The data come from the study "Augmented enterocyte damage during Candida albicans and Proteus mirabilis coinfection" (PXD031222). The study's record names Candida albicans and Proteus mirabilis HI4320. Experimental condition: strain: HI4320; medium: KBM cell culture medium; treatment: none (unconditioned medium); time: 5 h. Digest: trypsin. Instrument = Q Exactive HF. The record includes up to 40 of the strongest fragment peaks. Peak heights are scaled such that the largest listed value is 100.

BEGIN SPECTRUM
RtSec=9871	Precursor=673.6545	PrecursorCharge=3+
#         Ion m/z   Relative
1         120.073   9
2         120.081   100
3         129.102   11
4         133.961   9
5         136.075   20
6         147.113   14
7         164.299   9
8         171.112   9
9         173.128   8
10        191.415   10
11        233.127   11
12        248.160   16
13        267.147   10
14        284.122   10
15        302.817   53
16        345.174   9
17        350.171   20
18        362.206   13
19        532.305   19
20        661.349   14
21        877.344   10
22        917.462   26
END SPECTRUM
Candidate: VSDFFMDFLGAQEGLNTK (prob. 90%)
Molecular formula: C91H135N21O29S | Share of listed intensity explained: 59% | Backbone bonds with an ion: 6 of 17 | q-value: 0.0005 | Taxon: Proteus mirabilis | Neutral mass: 2017.942 Da
Ions assigned:
imm(F)	120.081
y1-H2O	129.102
y1	147.113
internal LG	171.112
y2	248.160
b3-H2O	284.122
y3-NH3	345.174
y3	362.206
y5	532.305
y6	661.349
y9	917.462